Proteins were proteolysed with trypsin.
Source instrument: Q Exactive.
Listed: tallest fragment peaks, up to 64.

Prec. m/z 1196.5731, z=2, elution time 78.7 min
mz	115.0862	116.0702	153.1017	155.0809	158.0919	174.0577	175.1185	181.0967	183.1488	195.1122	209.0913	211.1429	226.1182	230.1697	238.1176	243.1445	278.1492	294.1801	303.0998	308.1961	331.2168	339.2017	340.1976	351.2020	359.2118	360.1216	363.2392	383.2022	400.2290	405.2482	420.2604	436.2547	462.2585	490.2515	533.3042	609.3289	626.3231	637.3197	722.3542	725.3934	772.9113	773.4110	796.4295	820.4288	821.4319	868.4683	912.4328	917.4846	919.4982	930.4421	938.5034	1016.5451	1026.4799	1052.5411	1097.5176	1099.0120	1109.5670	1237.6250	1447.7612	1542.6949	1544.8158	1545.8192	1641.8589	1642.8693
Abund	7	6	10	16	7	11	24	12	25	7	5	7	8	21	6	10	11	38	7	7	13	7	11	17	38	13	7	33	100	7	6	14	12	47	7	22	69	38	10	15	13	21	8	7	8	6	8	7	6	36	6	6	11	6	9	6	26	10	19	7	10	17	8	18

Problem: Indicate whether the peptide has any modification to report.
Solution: Yes: acetylation on the N-terminus and phosphorylation on T6.

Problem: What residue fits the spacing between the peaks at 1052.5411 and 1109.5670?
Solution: Observed difference: 57.0259. Matching residue: glycine (G). Residue mass: 57.0215.

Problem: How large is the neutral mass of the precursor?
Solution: 2391.132 Da, found by subtracting 1.00728 from the m/z and multiplying the difference by 2.

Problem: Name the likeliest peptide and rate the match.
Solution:
  [+42.0106]-MEGPLT[+79.9663]PPPLQGGGAAAVPEPGAR [confident, 99%]

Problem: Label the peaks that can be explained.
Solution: 400.2290 [y4] | 626.3231 [y6] | 383.2022 [y4-NH3] | 1109.5670 [y13] | 175.1185 [y1] | 773.4110 [y17^2+i] | 1447.7612 [y16] | 1545.8192 [y17+i] | 725.3934 [y7] | 436.2547 [internal PPLQ] | 360.1216 [b3] | 772.9113 [y17^2] | 174.0577 [b1] | 1237.6250 [y14] | 1544.8158 [y17] | 796.4295 [y8] | 226.1182 [internal PGA] | 821.4319 [y18^2] | 1641.8589 [y18] | 303.0998 [b2] | 308.1961 [internal PPL] | 533.3042 [internal PPPLQ] | 158.0919 [y1-NH3] | 339.2017 [internal PLQ] | 405.2482 [internal PPPL] | 919.4982 [y20-H3PO4^2] | 1052.5411 [y12] | 938.5034 [y10]

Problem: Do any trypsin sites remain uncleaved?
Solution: Missed cleavages: none.

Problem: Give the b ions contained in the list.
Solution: b1, b2 and b3.

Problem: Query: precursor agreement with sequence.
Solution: Compared with the calculated m/z (1196.5720), the error amounts to +0.9 ppm.